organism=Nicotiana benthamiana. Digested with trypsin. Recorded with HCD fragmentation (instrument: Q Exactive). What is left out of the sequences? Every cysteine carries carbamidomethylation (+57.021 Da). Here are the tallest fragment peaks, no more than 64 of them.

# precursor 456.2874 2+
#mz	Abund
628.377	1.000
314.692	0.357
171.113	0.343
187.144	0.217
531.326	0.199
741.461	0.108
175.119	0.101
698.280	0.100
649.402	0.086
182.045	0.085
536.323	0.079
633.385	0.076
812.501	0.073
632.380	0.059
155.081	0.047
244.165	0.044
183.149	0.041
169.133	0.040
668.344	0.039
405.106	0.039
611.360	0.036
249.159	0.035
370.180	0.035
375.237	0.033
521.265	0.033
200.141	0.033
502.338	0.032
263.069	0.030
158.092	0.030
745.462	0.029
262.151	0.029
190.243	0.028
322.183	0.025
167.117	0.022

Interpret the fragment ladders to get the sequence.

Given a precursor m/z of 456.2874 and a charge of 2+, the neutral mass equals 910.560 Da.

y ladder (C-terminus first), start = water + proton (19.018):
y1 175.119: +156.101 = R
y2 262.151: +87.032 = S
y3 375.237: +113.086 = L/I
y? 531.326: +156.089 = possibly R, or G + V (order not shown)
y? 628.377: +97.051 = P
y? 741.461: +113.084 = L/I
y? 812.501: +71.040 = A
From the last y ion up to MH+: 99.07 = V

Result: VALP[156.089]LSR, incomplete where a mass is shown. I and L are not distinguished.

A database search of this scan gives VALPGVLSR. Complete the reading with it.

GV weighs 156.090, for the gap of 156.089.
Peptide mass: 910.560 Da (calculated).

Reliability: 0.99
Interpreted peaks:
mz,ion
175.119,y1
262.151,y2
375.237,y3
531.326,y5
628.377,y6
314.692,y6²⁺
741.461,y7
812.501,y8
171.113,b2
158.092,y1-NH3
155.081,PG internal